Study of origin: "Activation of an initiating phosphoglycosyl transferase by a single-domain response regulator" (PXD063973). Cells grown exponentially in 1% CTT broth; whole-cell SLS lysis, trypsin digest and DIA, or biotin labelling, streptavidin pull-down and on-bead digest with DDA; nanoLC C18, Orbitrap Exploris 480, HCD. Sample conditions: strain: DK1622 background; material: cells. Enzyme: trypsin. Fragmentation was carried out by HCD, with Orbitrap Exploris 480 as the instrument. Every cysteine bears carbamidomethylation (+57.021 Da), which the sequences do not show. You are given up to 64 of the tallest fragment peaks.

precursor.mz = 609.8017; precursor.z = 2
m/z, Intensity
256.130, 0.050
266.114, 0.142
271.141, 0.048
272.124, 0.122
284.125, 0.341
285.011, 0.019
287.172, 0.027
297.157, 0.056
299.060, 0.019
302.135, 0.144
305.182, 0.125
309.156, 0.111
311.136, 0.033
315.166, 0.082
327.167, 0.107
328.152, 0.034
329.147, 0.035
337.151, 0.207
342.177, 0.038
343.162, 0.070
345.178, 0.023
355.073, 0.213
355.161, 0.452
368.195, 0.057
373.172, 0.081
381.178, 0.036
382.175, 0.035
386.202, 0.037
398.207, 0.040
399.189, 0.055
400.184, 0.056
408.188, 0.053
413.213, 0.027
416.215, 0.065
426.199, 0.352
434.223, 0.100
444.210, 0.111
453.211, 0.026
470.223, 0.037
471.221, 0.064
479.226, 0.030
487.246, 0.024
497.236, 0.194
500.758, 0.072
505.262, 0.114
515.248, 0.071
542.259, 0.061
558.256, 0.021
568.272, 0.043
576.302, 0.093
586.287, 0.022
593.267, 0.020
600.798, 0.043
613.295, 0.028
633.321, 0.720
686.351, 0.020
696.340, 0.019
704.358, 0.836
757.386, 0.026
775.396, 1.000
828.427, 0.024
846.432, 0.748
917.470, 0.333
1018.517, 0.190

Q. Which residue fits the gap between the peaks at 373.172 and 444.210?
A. Difference 71.038, in line with alanine (A) (residue mass 71.037).

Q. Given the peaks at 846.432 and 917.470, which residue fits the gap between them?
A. A gap of 71.038 fits alanine (A), residue mass 71.037.

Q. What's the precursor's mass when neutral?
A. 1217.589 Da, the result of (m/z minus 1.00728) times 2.

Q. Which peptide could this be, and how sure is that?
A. EATAAAAGAAEASK (firm)

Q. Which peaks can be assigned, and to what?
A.
y3 +ASK 305.182
y4 +E 434.223
y5 +A 505.262
y6 +A 576.302
y7 +G 633.321
y8 +A 704.358
y9 +A 775.396
y10 +A 846.432
y11 +A 917.470
y12 +T 1018.517
b3 +EAT 302.135
b4 +A 373.172
b5 +A 444.210
b6 +A 515.248
b7 +A 586.287
y3-H2O 287.172
y4-H2O 416.215
y8-H2O 686.351
y9-H2O 757.386
y10-H2O 828.427
y12-H2O++ 500.758
b3-H2O 284.125
b4-H2O 355.161
b5-H2O 426.199
b6-H2O 497.236
b7-H2O 568.272
a4 345.178
prec-H2O++ 600.798
int. AAAG 271.141
int. AAE 272.124
int. ATAA 315.166
int. GAAE 329.147
int. AAEA 343.162

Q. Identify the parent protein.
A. Frizzy aggregation protein FrzCD (frzCD, P43500), residues 311 to 324 (not unique: other genes encoding it, 2).

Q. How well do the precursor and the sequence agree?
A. The calculated m/z equals 609.8017; accordingly, the error equals 0.0 ppm.